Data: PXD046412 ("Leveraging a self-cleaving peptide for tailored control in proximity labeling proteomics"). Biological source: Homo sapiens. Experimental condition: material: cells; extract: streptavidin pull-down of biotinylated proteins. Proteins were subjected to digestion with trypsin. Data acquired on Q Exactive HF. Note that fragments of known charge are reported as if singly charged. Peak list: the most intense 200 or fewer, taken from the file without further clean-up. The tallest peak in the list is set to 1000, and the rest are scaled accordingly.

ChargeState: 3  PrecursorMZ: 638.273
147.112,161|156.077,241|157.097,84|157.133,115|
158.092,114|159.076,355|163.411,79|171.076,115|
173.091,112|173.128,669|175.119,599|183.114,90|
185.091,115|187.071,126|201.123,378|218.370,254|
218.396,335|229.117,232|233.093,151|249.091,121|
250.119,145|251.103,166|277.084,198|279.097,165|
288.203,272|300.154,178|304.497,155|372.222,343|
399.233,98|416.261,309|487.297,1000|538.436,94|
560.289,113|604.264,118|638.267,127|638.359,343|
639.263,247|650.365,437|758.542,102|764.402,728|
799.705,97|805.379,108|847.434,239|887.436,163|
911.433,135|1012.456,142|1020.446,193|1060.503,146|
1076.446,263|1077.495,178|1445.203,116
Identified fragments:
158.09	y1-NH3
159.08	b2
175.12	y1
288.20	y2
399.23	y3-NH3
416.26	y3
487.30	y4
638.27	precursor^3
650.37	y5
764.40	y6
911.43	y7
Suggested sequence: SAYDSTM(ox)ETM(ox)NYAQIR
Conf.: 99%
Formula: C78H121N21O31S2
Calculated monoisotopic mass: 1911.7979 Da
Explained intensity: 36%
Protein: ATP-citrate synthase (ACLY, P53396)
Residues: 577-592